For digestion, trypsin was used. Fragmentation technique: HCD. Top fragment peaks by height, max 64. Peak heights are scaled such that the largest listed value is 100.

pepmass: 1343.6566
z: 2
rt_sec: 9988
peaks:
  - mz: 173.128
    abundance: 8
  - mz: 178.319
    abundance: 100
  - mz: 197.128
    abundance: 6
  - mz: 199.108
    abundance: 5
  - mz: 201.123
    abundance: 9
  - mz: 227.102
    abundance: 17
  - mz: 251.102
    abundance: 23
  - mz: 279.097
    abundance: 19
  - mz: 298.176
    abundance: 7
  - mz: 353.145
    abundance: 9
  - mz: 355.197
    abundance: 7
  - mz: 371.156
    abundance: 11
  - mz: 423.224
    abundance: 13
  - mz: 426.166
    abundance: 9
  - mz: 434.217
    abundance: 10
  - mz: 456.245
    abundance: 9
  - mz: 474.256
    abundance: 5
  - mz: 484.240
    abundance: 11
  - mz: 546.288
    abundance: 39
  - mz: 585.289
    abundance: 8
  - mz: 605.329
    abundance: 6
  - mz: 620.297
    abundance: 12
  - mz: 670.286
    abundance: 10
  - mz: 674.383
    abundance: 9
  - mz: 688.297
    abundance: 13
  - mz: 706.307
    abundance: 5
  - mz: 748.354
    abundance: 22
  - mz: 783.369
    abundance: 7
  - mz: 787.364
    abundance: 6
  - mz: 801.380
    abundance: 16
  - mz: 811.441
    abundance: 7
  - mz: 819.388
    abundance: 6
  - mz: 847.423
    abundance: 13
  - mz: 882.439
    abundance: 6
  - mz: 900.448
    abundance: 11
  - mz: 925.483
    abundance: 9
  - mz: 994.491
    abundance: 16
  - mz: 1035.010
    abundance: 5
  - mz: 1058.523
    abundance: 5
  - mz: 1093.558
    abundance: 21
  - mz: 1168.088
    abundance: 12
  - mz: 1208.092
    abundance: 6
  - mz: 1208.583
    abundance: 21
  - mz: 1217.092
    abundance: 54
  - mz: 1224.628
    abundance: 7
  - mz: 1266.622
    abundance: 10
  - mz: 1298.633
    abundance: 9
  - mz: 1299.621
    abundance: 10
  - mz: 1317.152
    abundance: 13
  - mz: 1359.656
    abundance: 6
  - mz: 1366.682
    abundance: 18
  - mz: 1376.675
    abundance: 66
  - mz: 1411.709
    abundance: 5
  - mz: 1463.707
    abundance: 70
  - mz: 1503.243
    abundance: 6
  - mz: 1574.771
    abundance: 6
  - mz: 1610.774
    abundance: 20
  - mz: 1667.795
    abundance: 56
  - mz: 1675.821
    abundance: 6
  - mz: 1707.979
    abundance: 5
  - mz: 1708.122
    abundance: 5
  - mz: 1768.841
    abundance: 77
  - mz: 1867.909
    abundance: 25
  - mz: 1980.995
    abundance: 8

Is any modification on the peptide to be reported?
No modification to report.

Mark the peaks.
434.217: y3 +MQR
620.297: y4 +W
748.354: y5 +Q
847.423: y6 +V
994.491: y7 +F
1093.558: y8 +V
1208.583: y9 +D
1376.675: y11 +PA
1463.707: y12 +S
1610.774: y13 +F
1667.795: y14 +G
1768.841: y15 +T
1867.909: y16 +V
1980.995: y17 +L
706.307: b7
819.388: b8 +L
1359.656: y11-NH3
371.156: b4-H2O
484.240: b5-H2O
585.289: b6-H2O
688.297: b7-H2O
801.380: b8-H2O
900.448: b9-H2O
1058.523: b11-H2O
173.128: internal VT-CO
201.123: internal VT

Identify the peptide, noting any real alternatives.
ESATITCLVTGFSPADVFVQWMQR (prob. 0.99)

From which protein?
Immunoglobulin heavy constant mu (IGHM, P01871), residues 345 to 368 (shared; other genes: 1).

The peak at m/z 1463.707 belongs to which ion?
At m/z 1463.707 the ion is y12, which denotes the last 12 residues (SPADVFVQWMQR), charge 1+.